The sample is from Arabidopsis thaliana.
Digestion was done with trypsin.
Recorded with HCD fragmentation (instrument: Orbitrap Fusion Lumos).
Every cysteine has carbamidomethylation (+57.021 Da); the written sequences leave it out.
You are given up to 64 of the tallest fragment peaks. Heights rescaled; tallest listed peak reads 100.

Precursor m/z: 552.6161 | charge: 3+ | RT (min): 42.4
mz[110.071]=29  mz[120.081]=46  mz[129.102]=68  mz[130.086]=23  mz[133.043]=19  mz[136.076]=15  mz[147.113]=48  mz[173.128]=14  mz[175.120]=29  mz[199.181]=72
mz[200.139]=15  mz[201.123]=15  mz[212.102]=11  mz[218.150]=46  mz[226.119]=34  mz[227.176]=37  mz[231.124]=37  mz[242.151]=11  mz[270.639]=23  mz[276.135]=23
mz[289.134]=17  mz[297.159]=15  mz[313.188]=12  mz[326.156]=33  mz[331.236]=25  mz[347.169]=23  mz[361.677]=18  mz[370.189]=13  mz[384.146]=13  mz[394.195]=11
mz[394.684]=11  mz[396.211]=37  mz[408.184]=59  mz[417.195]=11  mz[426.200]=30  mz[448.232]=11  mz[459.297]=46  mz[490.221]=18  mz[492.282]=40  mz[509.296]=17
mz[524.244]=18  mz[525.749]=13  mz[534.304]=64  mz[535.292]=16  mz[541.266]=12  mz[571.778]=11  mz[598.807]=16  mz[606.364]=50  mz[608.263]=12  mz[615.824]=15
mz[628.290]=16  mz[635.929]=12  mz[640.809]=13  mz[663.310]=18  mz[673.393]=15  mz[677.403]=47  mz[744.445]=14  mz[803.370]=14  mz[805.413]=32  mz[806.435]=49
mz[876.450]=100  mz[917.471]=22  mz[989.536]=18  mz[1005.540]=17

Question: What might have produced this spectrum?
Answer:
#1 CKHPQAQEAFGALAK | 99%

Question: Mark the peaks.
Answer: 110.071 (Imm-H); 120.081 (Imm-F); 129.102 (y1-18); 130.086 (y1-17); 133.043 (a1); 147.113 (y1); 200.139 (y2-18); 201.123 (y2-17); 218.150 (y2); 226.119 (PQ internal); 242.151 (GAL internal); 276.135 (AFG internal); 289.134 (b2); 297.159 (PQA internal); 313.188 (GALA internal); 326.156 (b5^2); 331.236 (y3); 361.677 (b6^2); 408.184 (b3-18); 417.195 (b7-17^2); 426.200 (b3); 459.297 (y5); 490.221 (b8^2); 525.749 (b9^2); 606.364 (y6); 615.824 (y12^2); 663.310 (b12^2); 677.403 (y7); 806.435 (y8); 917.471 (y9-17); 1005.540 (y10)